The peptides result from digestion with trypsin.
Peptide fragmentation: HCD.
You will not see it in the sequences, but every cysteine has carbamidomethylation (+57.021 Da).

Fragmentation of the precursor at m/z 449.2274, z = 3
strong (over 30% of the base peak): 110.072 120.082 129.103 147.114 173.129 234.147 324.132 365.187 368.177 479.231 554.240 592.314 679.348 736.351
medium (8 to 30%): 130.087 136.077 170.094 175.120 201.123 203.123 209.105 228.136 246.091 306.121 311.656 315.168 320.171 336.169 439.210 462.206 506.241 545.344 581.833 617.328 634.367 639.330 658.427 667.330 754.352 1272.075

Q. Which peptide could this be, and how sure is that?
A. MVHADISINMSK
Conf.: 0.99

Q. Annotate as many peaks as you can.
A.
110.072 imm H
129.103 y1-H2O
130.087 y1-NH3
147.114 y1
173.129 internal-IS-CO
201.123 internal-IS
203.123 a2
209.105 internal-HA
228.136 internal-IN
234.147 y2
246.091 internal-NM
315.168 internal-SIN
324.132 internal-HAD
365.187 y3
368.177 b3
439.210 b4
462.206 y4-NH3
479.231 y4
554.240 b5
592.314 y5
639.330 a6
667.330 b6
679.348 y6
736.351 b7-H2O
754.352 b7

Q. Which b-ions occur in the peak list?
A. b3, b4, b5, b6 and b7.